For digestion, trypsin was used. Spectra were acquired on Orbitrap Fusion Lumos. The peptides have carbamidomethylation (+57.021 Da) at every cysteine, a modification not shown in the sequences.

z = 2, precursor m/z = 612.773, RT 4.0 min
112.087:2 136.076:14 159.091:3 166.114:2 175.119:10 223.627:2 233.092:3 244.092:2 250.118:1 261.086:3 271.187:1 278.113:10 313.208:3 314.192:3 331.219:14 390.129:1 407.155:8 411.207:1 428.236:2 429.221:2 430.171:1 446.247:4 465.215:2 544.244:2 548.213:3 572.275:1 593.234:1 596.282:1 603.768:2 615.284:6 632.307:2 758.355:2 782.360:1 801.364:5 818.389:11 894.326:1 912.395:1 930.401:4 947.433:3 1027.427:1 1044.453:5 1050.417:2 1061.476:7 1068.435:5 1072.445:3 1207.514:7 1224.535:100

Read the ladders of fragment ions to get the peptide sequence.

The neutral mass is 1223.531 Da for the 2+ precursor at m/z 612.773.

Here is the y series, read from the C-terminus and starting from water plus a proton (19.018):
y1 175.119: +156.101 = R
y2 331.219: +156.100 = R
y3 446.247: +115.028 = D
y(n) 632.307: +186.060 = a gap (could be W, or A + D, or E + G, in either order)
y(n) 818.389: +186.082 = W
y(n) 947.433: +129.044 = E
y(n) 1061.476: +114.043 = N
Last y ion to whole peptide (MH+): 163.06 = Y

In the b series, reading runs from the N-terminus and begins at a proton (1.007):
b2 278.113: +277.106 = a gap (could be N + Y, in either order)
b3 407.155: +129.042 = E
b4 593.234: +186.079 = W
b(n) 894.326: +301.092 = a gap (could be D + W, in either order)
b(n) 1050.417: +156.091 = R
Beyond the last b ion, up to the whole peptide (MH+, less water): 156.11 = R

These singly charged ions give only part of the sequence: YNEW<186.060>DRR.

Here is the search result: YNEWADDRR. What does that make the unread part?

186.060 Da is AD, whose residues add up to 186.064.
The whole peptide comes to 1223.532 Da, against 1223.531 measured.

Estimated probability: 0.99
Fragment matches: imm(R-17) (112.09) | imm(Y) (136.08) | imm(W) (159.09) | y1 (175.12) | NE internal (244.09) | a2 (250.12) | b2-17 (261.09) | b2 (278.11) | y2-18 (313.21) | y2-17 (314.19) | y2 (331.22) | b3-17 (390.13) | b3 (407.16) | y3-18 (428.24) | y3-17 (429.22) | NEW internal (430.17) | y3 (446.25) | y7-18(2+) (465.22) | y4-17 (544.24) | b4 (593.23) | p-18(2+) (603.77) | y5-17 (615.28) | y5 (632.31) | y6-17 (801.36) | y6 (818.39) | b7 (894.33) | y7-17 (930.40) | y7 (947.43) | y8-17 (1044.45) | b8 (1050.42) | y8 (1061.48) | p (1224.54)